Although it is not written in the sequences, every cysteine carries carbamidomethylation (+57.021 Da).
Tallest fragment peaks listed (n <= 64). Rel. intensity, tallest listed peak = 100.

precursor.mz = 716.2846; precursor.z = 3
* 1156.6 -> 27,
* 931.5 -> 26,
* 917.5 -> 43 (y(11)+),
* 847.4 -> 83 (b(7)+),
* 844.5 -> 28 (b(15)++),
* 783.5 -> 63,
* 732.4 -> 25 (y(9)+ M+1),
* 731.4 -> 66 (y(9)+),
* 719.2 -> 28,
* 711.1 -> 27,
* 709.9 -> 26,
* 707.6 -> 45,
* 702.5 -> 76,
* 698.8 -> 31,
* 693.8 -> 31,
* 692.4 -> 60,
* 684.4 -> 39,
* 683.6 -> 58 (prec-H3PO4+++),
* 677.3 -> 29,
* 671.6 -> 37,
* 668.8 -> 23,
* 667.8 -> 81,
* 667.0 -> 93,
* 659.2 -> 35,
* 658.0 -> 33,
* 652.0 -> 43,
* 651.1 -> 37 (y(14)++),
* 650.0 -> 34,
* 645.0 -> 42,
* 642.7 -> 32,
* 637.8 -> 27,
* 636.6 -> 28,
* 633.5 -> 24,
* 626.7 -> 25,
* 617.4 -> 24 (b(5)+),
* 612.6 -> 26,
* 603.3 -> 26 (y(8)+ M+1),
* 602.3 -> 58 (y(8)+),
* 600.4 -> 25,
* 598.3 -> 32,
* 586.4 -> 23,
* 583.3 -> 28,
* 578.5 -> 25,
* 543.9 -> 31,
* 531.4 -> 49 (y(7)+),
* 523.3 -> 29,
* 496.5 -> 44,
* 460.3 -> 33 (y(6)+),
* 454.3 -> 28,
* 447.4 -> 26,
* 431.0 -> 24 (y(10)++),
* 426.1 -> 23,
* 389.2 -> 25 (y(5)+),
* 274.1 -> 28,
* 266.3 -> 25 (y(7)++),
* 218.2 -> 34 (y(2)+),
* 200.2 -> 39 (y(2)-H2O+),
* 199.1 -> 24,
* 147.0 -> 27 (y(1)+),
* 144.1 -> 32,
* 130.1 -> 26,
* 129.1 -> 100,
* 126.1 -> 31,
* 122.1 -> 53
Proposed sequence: SDREETES[Phospho]SEGEEAAAGGGAK - toss-up, 55%; else SDREETESS[Phospho]EGEEAAAGGGAK - long shot, 35%; else SDREET[Phospho]ESSEGEEAAAGGGAK - long shot, 5%
The site of the modification is ambiguous.
From protein: Ceramide synthase 2 (CERS2, Q96G23)
Residues: 341-361
Neutral mass: 2145.832 Da

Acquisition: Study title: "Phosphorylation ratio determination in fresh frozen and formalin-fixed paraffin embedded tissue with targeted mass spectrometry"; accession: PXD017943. Organism: Homo sapiens. The spectra were recorded on Orbitrap Fusion Lumos. Fragments were measured at unit resolution, so match them within 0.5 m/z.